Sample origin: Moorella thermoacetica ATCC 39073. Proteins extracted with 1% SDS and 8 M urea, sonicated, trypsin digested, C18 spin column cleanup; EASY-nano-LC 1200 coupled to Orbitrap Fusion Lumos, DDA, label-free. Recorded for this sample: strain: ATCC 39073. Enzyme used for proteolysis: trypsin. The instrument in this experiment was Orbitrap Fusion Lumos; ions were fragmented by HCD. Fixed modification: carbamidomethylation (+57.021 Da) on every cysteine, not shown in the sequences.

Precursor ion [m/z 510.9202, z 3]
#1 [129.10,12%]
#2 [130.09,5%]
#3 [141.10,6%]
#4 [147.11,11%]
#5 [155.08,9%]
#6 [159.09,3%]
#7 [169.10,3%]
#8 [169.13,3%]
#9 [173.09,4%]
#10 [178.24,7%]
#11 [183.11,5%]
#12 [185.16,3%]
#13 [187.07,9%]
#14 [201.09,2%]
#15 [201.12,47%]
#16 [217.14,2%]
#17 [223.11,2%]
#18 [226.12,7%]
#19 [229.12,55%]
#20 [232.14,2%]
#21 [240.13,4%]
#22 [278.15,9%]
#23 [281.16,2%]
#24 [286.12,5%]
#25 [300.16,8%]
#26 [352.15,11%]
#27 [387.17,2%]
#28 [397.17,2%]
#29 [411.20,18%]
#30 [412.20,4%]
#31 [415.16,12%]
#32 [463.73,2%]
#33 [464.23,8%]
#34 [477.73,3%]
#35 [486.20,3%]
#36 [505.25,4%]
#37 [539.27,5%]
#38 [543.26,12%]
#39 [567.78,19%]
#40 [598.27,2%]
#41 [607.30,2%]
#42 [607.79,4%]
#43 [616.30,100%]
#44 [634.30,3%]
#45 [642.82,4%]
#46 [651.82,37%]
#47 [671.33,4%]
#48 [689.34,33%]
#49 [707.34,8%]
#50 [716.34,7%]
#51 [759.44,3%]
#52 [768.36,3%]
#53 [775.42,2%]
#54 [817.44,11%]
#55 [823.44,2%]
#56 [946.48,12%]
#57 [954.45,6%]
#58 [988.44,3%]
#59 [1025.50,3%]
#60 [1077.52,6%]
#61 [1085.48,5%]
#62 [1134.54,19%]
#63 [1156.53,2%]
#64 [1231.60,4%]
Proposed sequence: VEAPGMEKPQWMK (prob. 99%)
PTMs: none | Elemental formula: C68H107N17O19S2 | Calculated monoisotopic mass: 1529.7371 Da | Error: +1.1 ppm | Matched intensity: 81% | Backbone bonds with an ion: 11 of 12 | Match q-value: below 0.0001 | Source protein: SLH domain-containing protein (Moth_2088, Q2RGQ8) | Position in protein: 284-296 | Protein's organism: Moorella thermoacetica | Order not fixed by the main ion series: P9-Q10
Fragment annotation:
y1-18: 129.10
y1-17: 130.09
internal AP-28: 141.10
y1: 147.11
internal PG: 155.08
Imm-W: 159.09
internal AP: 169.10
internal EA-28: 173.09
internal EA: 201.09
a2: 201.12
internal PQ: 226.12
b2: 229.12
y2: 278.15
internal PGM: 286.12
b3: 300.16
y10(3+): 411.20
internal PQW: 412.20
internal PGME: 415.16
y3: 464.23
y8(2+): 539.27
y9(2+): 567.78
y10-18(2+): 607.30
y10-17(2+): 607.79
y10(2+): 616.30
y11-18(2+): 642.82
y11(2+): 651.82
y5: 689.34
y12-18(2+): 707.34
y12(2+): 716.34
y6: 817.44
y7: 946.48
y8: 1077.52
y9: 1134.54
y10: 1231.60